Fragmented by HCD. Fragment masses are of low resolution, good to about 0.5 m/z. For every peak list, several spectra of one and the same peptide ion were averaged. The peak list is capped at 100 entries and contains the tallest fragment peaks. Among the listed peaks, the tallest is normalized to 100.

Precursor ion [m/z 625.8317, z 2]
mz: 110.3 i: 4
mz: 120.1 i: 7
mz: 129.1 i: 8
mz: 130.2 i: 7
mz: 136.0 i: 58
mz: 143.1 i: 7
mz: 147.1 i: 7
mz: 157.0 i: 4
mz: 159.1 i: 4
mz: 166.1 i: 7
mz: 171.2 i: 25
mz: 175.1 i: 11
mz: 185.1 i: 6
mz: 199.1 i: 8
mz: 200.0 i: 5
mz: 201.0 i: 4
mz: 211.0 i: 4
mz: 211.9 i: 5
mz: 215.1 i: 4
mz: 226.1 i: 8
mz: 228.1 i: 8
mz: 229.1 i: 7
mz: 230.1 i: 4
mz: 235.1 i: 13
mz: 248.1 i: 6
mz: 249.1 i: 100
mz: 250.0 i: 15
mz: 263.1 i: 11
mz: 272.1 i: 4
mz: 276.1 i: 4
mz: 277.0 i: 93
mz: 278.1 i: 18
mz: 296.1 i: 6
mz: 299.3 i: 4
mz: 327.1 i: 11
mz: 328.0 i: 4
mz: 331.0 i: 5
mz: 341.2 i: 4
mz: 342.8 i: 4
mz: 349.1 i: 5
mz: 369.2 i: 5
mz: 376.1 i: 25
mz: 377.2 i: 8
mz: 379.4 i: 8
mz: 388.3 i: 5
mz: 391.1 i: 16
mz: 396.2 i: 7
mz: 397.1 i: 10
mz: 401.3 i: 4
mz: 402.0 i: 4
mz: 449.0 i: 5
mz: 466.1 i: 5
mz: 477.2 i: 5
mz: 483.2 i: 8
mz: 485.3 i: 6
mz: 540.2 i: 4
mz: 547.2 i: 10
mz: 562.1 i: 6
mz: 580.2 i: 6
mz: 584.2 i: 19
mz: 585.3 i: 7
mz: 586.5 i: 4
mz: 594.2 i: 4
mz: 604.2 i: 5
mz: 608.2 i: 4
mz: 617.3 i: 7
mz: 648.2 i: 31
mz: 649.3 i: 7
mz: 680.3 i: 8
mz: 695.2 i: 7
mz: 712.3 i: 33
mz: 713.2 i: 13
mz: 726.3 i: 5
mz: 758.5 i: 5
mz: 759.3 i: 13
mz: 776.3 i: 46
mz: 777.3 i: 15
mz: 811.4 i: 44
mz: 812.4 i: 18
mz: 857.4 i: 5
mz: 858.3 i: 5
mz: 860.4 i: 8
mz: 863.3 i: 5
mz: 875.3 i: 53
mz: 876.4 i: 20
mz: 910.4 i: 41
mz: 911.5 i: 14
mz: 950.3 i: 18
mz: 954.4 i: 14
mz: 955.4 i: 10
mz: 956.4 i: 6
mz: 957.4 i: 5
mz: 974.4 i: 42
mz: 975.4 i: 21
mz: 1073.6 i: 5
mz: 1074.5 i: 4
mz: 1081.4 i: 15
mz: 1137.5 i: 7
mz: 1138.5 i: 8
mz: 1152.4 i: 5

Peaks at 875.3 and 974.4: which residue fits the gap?
It works out to 99.1, which fits valine (V) (residue mass 99.1).

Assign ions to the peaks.
  166.1 y1
  391.1 y3
  547.2 y4
  648.2 y5
  776.3 y6
  875.3 y7
  974.4 y8
  1137.5 y9
  277.0 b2
  376.1 b3
  860.4 b7
  276.1 y2-H2O
  759.3 y6-NH3
  857.4 y7-H2O
  858.3 y7-NH3
  249.1 a2
  136.0 Imm-Y
  377.2 b3 isotope
  649.3 y5 isotope
  777.3 y6 isotope
  876.4 y7 isotope
  975.4 y8 isotope

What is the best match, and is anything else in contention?
IYVVQTRPQM(+15.99)
Estimated probability: 0.99

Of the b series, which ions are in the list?
b2, b3 and b7.